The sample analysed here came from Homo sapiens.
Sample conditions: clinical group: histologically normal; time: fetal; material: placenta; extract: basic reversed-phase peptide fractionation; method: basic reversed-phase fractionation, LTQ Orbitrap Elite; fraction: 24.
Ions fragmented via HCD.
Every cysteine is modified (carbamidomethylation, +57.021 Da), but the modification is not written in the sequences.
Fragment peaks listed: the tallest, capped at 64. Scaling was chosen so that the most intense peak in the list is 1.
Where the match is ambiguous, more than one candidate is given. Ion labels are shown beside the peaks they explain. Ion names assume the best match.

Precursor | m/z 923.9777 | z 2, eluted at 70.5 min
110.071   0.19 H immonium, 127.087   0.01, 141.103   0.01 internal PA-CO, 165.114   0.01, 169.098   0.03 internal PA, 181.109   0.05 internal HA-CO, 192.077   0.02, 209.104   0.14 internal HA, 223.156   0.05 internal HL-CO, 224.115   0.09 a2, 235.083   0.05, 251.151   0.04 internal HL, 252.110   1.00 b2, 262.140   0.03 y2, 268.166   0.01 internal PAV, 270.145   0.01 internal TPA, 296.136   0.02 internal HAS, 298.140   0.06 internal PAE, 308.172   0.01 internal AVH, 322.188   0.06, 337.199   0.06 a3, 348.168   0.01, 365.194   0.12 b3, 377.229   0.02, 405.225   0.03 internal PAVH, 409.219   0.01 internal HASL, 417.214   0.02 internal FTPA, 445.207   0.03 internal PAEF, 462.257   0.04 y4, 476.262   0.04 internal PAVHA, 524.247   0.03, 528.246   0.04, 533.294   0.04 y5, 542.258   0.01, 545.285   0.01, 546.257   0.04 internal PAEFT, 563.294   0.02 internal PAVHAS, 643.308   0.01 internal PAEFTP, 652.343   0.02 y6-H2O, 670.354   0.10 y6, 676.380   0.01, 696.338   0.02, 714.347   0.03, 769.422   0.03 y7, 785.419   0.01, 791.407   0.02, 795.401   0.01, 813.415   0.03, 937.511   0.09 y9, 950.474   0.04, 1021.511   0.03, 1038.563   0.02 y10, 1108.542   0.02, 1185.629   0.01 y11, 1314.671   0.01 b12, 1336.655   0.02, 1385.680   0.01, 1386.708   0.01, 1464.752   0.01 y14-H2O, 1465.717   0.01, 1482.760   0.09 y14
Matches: {"[+43.0058]-AHLPAEFTPAVHASLDK": "99%"}
Formula: C83H127N23O25
Calculated monoisotopic mass: 1845.9373 Da
Bond coverage: 10 of 16
Measured neutral mass: 1845.941 Da
Order not shown by the fragments: A1-H2, P4-E6, P9-A10, S14-L15, D16-K17